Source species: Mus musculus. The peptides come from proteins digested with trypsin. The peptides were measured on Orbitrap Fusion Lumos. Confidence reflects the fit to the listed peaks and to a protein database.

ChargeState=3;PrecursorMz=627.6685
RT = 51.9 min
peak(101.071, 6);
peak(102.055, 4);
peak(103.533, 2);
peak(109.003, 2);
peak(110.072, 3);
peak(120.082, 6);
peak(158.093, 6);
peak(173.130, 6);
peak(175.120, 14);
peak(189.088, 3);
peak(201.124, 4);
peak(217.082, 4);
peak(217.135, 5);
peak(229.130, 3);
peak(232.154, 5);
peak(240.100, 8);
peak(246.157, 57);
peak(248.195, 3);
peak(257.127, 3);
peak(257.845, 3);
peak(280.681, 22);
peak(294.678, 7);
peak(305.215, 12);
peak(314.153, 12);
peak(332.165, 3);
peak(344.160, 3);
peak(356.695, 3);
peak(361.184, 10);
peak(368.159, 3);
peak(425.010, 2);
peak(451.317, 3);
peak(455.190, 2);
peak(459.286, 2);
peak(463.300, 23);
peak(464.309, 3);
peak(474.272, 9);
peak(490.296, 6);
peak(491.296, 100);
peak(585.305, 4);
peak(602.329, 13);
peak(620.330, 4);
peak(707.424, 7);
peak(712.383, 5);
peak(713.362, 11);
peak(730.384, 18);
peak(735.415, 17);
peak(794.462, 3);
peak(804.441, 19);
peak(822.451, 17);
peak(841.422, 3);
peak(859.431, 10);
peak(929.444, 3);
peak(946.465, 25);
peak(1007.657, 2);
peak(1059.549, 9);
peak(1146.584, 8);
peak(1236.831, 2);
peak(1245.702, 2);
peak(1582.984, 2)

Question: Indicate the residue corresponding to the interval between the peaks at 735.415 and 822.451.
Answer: They sit 87.036 apart, and that matches serine (S) (residue mass 87.032).

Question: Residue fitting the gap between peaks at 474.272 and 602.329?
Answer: The step is 128.057; glutamine (Q) has residue mass 128.059 and matches it.

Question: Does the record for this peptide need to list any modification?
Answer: Yes, this peptide carries a TMTpro tag on the N-terminus.

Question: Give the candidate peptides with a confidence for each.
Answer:
#1 (tmtpro)-WPFSLSEQQLDAR	99%

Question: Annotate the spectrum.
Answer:
y1: 175.120
y2: 246.157
y3: 361.184
y4: 474.272
y5: 602.329
y6: 730.384
y7: 859.431
y8: 946.465
y9: 1059.549
y10: 1146.584
b1: 491.296
b3: 735.415
b4: 822.451
y1-NH3: 158.093
y2-NH3: 229.130
y3-NH3: 344.160
y5-NH3: 585.305
y6-H2O: 712.383
y6-NH3: 713.362
y6-H2O^2: 356.695
y7-H2O: 841.422
y8-NH3: 929.444
b4-H2O: 804.441
a1: 463.300
a3: 707.424
SL-CO internal: 173.130
SE-CO internal: 189.088
SL internal: 201.124
SE internal: 217.082
QQ internal: 257.127
PFS-H2O internal: 314.153
PFS internal: 332.165
Imm-Q: 101.071
Imm-E: 102.055
Imm-F: 120.082
intact tag: 305.215

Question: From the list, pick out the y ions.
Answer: y1, y2, y3, y4, y5, y6, y7, y8, y9 and y10.